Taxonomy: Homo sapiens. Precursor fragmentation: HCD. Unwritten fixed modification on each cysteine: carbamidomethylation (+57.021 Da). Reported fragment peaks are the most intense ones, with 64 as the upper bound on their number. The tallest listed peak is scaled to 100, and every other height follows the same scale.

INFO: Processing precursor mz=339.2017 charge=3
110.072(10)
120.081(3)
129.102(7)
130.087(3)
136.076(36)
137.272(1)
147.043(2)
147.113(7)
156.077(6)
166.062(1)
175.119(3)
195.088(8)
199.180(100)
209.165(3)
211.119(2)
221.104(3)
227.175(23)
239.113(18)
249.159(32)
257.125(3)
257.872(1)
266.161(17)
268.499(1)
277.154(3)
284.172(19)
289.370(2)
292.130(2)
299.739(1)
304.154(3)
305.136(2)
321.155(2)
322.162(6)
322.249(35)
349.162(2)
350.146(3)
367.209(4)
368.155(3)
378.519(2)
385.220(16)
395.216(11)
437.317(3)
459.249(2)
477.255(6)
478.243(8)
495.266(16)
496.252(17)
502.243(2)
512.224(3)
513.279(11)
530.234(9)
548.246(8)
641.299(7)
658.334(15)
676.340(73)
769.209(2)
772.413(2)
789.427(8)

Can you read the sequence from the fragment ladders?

The precursor has m/z 339.2017 and charge 3+, which gives a neutral mass of 1014.583 Da.

Start at 19.018 (water plus a proton) and follow the y series from the C-terminus:
y1 147.113: +128.095 = K
y2 284.172: +137.059 = H
y3 385.220: +101.048 = T
y4 513.279: +128.059 = Q
y5 676.340: +163.061 = Y
y6 789.427: +113.087 = L/I
Interval from the last y ion to the full peptide (MH+): 226.16 = a mass that would fit L/I + L/I

These singly charged ions give only part of the sequence: (226.16 Da)LYQTHK. Each L may be isoleucine.

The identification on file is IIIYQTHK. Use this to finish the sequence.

II weighs 226.168, for the gap of 226.16.
Total: 1014.586 Da calculated, 1014.583 Da from the precursor.

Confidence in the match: 99%
Peak assignments:
imm H 110.07
y1-H2O 129.10
y1-NH3 130.09
imm Y 136.08
y1 147.11
a2 199.18
b2-H2O 209.17
internal TH-CO 211.12
internal TH-H2O 221.10
b2 227.18
internal TH 239.11
internal IY-CO 249.16
y2-H2O 266.16
internal IY 277.15
y2 284.17
internal YQ 292.13
b3-H2O 322.25
y3-H2O 367.21
y3 385.22
y6 2+ 395.22
y4-H2O 495.27
y4-NH3 496.25
y4 513.28
internal YQTH 530.23
y5-H2O 658.33
y5 676.34
y6 789.43